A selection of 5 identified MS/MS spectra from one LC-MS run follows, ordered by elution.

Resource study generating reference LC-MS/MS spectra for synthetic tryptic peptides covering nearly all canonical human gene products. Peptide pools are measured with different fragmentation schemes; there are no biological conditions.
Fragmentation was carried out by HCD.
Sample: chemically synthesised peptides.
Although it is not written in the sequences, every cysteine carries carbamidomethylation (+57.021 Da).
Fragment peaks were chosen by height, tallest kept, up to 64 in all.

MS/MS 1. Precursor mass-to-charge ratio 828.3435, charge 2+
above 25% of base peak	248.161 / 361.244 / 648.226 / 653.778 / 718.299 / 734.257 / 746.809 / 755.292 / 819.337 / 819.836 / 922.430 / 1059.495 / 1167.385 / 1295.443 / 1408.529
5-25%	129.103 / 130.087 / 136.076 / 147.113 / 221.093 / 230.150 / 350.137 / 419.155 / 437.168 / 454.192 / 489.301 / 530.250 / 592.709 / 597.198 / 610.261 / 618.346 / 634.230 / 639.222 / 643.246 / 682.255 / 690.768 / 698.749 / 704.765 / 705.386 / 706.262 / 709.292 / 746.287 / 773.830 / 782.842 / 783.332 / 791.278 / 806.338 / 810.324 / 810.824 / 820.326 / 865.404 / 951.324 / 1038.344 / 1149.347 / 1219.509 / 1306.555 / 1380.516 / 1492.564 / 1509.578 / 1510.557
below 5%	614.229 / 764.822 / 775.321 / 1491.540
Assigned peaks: {"147.113": "y1+", "248.161": "y2+", "361.244": "y3+", "489.301": "y4+", "618.346": "y5+", "705.386": "y6+", "865.404": "y7+", "922.430": "y8+", "1059.495": "y9+", "530.250": "y9++", "1219.509": "y10+", "610.261": "y10++", "1306.555": "y11+", "653.778": "y11++", "718.299": "y12++", "746.809": "y13++", "221.093": "b2+", "350.137": "b3+", "437.168": "b4+", "597.198": "b5+", "734.257": "b6+", "791.278": "b7+", "951.324": "b8+", "1038.344": "b9+", "1167.385": "b10+", "1295.443": "b11+", "648.226": "b11++", "1408.529": "b12+", "704.765": "b12++", "1509.578": "b13+", "755.292": "b13++", "129.103": "y1-H2O+", "130.087": "y1-NH3+", "230.150": "y2-H2O+", "709.292": "y12-H2O++", "419.155": "b4-H2O+", "639.222": "b11-H2O++", "1492.564": "b13-NH3+", "746.287": "b13-H2O++", "706.262": "a6+", "819.337": "precursor-H2O++", "819.836": "precursor-NH3++", "136.076": "imm. Y"}
Potential peptides: {"YGESCHGCSEQITK": 0.99}
Modifications: only the fixed ones | Formula: C66H102N20O26S2 | Calculated mass: 1654.6716 Da | Precursor error: +0.5 ppm

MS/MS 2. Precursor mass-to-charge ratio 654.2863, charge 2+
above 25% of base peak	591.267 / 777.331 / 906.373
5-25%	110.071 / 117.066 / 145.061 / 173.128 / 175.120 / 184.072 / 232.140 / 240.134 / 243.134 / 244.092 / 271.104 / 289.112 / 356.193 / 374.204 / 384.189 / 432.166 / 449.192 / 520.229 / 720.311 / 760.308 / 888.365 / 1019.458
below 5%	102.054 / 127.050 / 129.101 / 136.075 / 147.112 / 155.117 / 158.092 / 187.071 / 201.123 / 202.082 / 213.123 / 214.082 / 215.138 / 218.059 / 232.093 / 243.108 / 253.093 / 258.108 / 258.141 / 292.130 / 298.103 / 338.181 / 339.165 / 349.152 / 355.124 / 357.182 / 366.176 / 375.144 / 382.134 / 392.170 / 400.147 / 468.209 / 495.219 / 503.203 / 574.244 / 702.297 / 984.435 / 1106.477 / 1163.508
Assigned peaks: {"175.120": "y1+", "232.140": "y2+", "392.170": "y3+", "449.192": "y4+", "520.229": "y5+", "591.267": "y6+", "720.311": "y7+", "777.331": "y8+", "906.373": "y9+", "1019.458": "y10+", "1106.477": "y11+", "1163.508": "y12+", "145.061": "b2+", "202.082": "b3+", "289.112": "b4+", "158.092": "y1-NH3+", "375.144": "y3-NH3+", "432.166": "y4-NH3+", "503.203": "y5-NH3+", "574.244": "y6-NH3+", "702.297": "y7-H2O+", "760.308": "y8-NH3+", "888.365": "y9-H2O+", "127.050": "b2-H2O+", "184.072": "b3-H2O+", "271.104": "b4-H2O+", "384.189": "b5-H2O+", "117.066": "a2+", "173.128": "internal SL-CO", "187.071": "internal EG", "201.123": "internal SL", "214.082": "internal SGS-H2O", "215.138": "internal LE-CO", "218.059": "internal GC", "232.093": "internal SGS", "243.134": "internal LE", "258.108": "internal GEA", "102.054": "imm. E"}
Potential peptides: {"GSGSLEGEAAGCGR": 0.99}
Modifications: only the fixed ones | Formula: C49H82N18O22S | Calculated mass: 1306.5572 Da | Precursor error: +0.7 ppm

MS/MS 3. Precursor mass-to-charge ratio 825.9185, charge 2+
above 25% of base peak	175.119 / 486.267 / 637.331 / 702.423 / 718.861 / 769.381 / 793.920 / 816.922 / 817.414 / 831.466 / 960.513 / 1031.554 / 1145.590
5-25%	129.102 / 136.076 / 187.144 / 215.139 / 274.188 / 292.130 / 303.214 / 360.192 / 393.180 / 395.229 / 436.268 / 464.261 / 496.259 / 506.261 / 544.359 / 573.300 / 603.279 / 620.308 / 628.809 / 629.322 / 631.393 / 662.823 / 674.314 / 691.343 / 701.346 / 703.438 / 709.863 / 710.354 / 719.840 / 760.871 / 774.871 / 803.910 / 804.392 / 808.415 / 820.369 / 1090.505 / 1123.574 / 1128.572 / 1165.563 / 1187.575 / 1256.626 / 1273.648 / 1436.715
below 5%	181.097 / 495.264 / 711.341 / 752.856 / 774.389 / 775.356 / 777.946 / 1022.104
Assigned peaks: {"175.119": "y1+", "303.214": "y2+", "544.359": "y4+", "631.393": "y5+", "702.423": "y6+", "831.466": "y7+", "960.513": "y8+", "1031.554": "y9+", "1145.590": "y10+", "573.300": "y10++", "1273.648": "y11+", "637.331": "y11++", "1436.715": "y12+", "718.861": "y12++", "769.381": "y13++", "215.139": "b2+", "506.261": "b4+", "620.308": "b5+", "691.343": "b6+", "1128.572": "y10-NH3+", "1256.626": "y11-NH3+", "628.809": "y11-NH3++", "709.863": "y12-H2O++", "710.354": "y12-NH3++", "760.871": "y13-NH3++", "360.192": "b3-H2O+", "603.279": "b5-NH3+", "674.314": "b6-NH3+", "187.144": "a2+", "816.922": "precursor-H2O++", "817.414": "precursor-NH3++", "292.130": "internal YQ", "393.180": "internal TYQ", "136.076": "imm. Y"}
Potential peptides: {"LTYQNAEEASQIKR": 0.90}
Modifications: none | Formula: C70H115N21O25 | Calculated mass: 1649.8373 Da | Precursor error: -9.0 ppm

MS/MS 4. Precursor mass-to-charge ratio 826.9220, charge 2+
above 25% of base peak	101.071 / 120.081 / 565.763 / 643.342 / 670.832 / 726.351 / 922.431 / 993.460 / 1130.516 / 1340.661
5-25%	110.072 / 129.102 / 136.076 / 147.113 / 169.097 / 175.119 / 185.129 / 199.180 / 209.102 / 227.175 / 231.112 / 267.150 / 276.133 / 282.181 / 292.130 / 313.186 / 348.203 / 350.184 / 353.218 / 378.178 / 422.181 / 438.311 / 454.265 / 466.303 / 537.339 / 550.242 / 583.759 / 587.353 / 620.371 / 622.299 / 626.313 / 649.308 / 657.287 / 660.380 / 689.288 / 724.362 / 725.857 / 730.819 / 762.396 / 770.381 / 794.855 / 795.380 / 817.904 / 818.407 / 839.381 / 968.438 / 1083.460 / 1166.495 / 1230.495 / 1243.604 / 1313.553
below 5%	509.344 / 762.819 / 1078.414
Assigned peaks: {"175.119": "y1+", "422.181": "y3+", "550.242": "y4+", "649.308": "y5+", "762.396": "y6+", "922.431": "y7+", "993.460": "y8+", "1130.516": "y9+", "565.763": "y9++", "1243.604": "y10+", "622.299": "y10++", "1340.661": "y11+", "670.832": "y11++", "770.381": "y13++", "185.129": "b2+", "313.186": "b3+", "660.380": "b6+", "725.857": "y12-H2O++", "726.351": "y12-NH3++", "818.407": "precursor-NH3++", "209.102": "internal HA", "348.203": "internal PLH", "101.071": "imm. Q", "110.072": "imm. H"}
Potential peptides: {"LAQPLHACLVQCSR": 0.99}
Modifications: only the fixed ones | Formula: C69H117N23O20S2 | Calculated mass: 1651.8287 Da | Precursor error: +0.5 ppm

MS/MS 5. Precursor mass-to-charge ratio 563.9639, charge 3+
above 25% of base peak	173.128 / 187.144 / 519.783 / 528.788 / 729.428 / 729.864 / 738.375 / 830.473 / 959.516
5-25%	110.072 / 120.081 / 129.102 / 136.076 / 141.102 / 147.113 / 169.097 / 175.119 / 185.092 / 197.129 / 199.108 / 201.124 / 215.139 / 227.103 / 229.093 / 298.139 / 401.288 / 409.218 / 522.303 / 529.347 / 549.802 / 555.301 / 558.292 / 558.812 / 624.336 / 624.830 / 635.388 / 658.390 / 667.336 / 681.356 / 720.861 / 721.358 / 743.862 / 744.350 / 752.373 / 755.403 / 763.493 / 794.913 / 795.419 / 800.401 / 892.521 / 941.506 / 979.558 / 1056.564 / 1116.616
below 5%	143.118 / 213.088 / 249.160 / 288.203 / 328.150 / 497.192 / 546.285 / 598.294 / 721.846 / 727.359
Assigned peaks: {"175.119": "y1+", "409.218": "y3+", "522.303": "y4+", "635.388": "y5+", "892.521": "y7+", "979.558": "y8+", "1116.616": "y9+", "558.812": "y9++", "624.336": "y10++", "681.356": "y11++", "738.375": "y12++", "794.913": "y13++", "215.139": "b2+", "549.802": "y9-H2O++", "729.864": "y12-NH3++", "197.129": "b2-H2O+", "187.144": "a2+", "558.292": "precursor-NH3+++", "173.128": "internal LS-CO", "201.124": "internal LS", "229.093": "internal NN", "497.192": "internal NNMH", "110.072": "imm. H", "120.081": "imm. F", "795.419": "y13++ isotope"}
Potential peptides: {"TLNNMHSEKLLSFR": 0.99}
Modifications: none | Formula: C73H120N22O22S | Calculated mass: 1688.8668 Da | Precursor error: +1.8 ppm